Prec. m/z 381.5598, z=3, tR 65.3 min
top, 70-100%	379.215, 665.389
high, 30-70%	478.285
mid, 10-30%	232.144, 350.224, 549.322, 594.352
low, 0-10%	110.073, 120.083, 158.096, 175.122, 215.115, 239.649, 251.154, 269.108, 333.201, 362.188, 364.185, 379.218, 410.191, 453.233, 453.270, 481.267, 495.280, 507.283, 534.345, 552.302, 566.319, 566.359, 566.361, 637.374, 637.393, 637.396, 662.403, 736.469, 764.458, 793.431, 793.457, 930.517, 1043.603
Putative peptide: VLHMLAVFGR (confidence 99%)
Modifications: none
Molecular formula: C53H87N15O11S
Calculated monoisotopic mass: 1141.6430 Da
Precursor mass error: +12.7 ppm
Backbone bonds with an ion: 9 of 9
Observed mass: 1141.658 Da
Annotation: 175.122 is y1, 232.144 is y2, 379.215 is y3, 478.285 is y4, 239.649 is y4++, 549.322 is y5, 662.403 is y6, 793.457 is y7, 930.517 is y8, 1043.603 is y9, 350.224 is b3, 481.267 is b4, 594.352 is b5, 665.389 is b6, 333.201 is b6++, 764.458 is b7, 158.096 is y1-NH3, 215.115 is y2-NH3, 362.188 is y3-NH3, 453.270 is a4, 566.359 is a5, 637.396 is a6, 736.469 is a7, 251.154 is int. LH, 269.108 is int. HM, 453.233 is int. HMLA, 495.280 is int. LHML, 110.073 is imm H, 120.083 is imm F

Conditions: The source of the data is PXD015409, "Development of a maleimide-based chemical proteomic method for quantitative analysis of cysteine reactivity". Species of origin: Chlamydomonas reinhardtii. Conditions of this sample: strain: CC-2895 6145c mt-; genotype: wild type; material: cells; medium: Tris-acetate-phosphate (TAP); time: mid-log phase; treatment: N-propargylmaleimide labelling. Proteins were cut into peptides with trypsin. These spectra were measured on TripleTOF 5600.